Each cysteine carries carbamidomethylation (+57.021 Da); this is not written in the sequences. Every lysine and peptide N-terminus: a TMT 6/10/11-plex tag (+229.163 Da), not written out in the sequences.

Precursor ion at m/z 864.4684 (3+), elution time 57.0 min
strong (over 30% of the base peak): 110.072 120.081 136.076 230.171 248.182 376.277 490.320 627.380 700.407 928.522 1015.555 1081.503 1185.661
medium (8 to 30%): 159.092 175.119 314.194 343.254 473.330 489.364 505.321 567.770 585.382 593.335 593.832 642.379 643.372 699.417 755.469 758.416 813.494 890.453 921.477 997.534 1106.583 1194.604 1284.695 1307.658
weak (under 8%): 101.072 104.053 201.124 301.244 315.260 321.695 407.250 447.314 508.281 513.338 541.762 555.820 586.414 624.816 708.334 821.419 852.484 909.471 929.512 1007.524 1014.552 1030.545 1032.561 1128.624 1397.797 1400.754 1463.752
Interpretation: ILEDLDSLGVLICYMHNK
Posterior probability: 90%
Modified residues: only the fixed ones
Molecular formula: C110[13C]8H193N25[15N]2O33S2
Explained intensity: 64%
Backbone bonds with an ion: 16 of 17
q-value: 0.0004
Neutral mass: 2590.383 Da
Residues whose order the peaks leave open: L2-E3
Fragment annotation:
mz,ion
230.17,intact tag
376.28,y1
110.07,imm(H)
490.32,y2
1185.66,b9
1015.56,b7
627.38,y3
928.52,b6
1081.50,y6
700.41,b4
136.08,imm(Y)
1194.60,y7
921.48,y5
343.25,b1
997.53,b7-H2O
758.42,y4
813.49,b5
1307.66,y8
314.19,y3(2+)
585.38,b3
1397.80,b11
315.26,a1
104.05,imm(M)
1128.62,b8
1463.75,y10
201.12,internal-SL

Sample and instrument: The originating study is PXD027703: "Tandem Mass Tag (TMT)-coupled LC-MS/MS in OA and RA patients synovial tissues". The specimen is from Homo sapiens. Sample conditions: run type: fraction series; material: synovial tissue; mixed groups: rheumatoid arthritis pools and osteoarthritis pools; extract: high pH reversed-phase peptide fraction. Cleavage enzyme: trypsin. How were the spectra acquired? On Q Exactive, using HCD.